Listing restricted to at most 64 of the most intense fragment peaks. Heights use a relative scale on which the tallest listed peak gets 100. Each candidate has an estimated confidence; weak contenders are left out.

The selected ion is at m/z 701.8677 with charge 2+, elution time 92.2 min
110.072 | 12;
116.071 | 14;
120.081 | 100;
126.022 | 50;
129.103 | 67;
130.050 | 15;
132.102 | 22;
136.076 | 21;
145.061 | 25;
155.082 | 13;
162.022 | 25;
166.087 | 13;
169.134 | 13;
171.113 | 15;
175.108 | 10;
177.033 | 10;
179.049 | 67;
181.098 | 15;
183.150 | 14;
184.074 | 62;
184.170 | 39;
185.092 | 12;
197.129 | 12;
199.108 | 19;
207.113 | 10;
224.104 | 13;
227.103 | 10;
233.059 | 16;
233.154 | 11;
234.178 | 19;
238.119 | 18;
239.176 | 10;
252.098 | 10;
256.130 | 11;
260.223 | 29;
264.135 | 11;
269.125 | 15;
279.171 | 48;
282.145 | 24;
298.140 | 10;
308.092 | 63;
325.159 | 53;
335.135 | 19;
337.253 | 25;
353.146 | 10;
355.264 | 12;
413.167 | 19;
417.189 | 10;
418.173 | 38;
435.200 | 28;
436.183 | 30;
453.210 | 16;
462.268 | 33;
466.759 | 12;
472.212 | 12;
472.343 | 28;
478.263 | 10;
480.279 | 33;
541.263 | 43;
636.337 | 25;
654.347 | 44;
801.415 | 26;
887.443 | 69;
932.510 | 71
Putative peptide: NGPTTPEADKIFL
Assignment confidence: strong, 90%
Modified residues: none | Molecular formula: C63H99N15O21 | Precursor mass error: +4.9 ppm | Explained intensity: 20% | Bonds covered: 4 of 12 | Protein match: Glutamate dehydrogenase 1, mitochondrial (Glud1, P26443) | Species: Mus musculus
Identified fragments:
110.072 | 12 (?);
116.071 | 14 (?);
120.081 | 100 (imm. F);
126.022 | 50 (?);
129.103 | 67 (?);
130.050 | 15 (?);
132.102 | 22 (y1);
136.076 | 21 (?);
145.061 | 25 (?);
155.082 | 13 (?);
162.022 | 25 (?);
166.087 | 13 (?);
169.134 | 13 (?);
171.113 | 15 (?);
175.108 | 10 (?);
177.033 | 10 (?);
179.049 | 67 (?);
181.098 | 15 (?);
183.150 | 14 (?);
184.074 | 62 (?);
184.170 | 39 (?);
185.092 | 12 (?);
197.129 | 12 (?);
199.108 | 19 (?);
207.113 | 10 (?);
224.104 | 13 (?);
227.103 | 10 (?);
233.059 | 16 (?);
233.154 | 11 (?);
234.178 | 19 (?);
238.119 | 18 (?);
239.176 | 10 (?);
252.098 | 10 (b3-NH3);
256.130 | 11 (?);
260.223 | 29 (?);
264.135 | 11 (?);
269.125 | 15 (b3);
279.171 | 48 (y2);
282.145 | 24 (?);
298.140 | 10 (?);
308.092 | 63 (?);
325.159 | 53 (?);
335.135 | 19 (?);
337.253 | 25 (?);
353.146 | 10 (b4-NH3);
355.264 | 12 (?);
413.167 | 19 (?);
417.189 | 10 (?);
418.173 | 38 (?);
435.200 | 28 (?);
436.183 | 30 (?);
453.210 | 16 (b5-H2O);
462.268 | 33 (?);
466.759 | 12 (y8++);
472.212 | 12 (?);
472.343 | 28 (?);
478.263 | 10 (?);
480.279 | 33 (?);
541.263 | 43 (?);
636.337 | 25 (y12-NH3++);
654.347 | 44 (?);
801.415 | 26 (?);
887.443 | 69 (?);
932.510 | 71 (y8)

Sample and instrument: Derived from Mus musculus. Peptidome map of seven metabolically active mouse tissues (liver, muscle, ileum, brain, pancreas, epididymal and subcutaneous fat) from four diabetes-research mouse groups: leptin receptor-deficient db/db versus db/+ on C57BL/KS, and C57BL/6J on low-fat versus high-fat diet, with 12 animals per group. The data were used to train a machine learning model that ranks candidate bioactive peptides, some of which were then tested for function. Recorded for this sample: material: liver; strain: C57BL/KS; genotype: Lepr db/+; health: lean control; time: age 15 weeks. Was there a digestion step? No, the peptides were measured without protease treatment. The peptide ions were fragmented by HCD.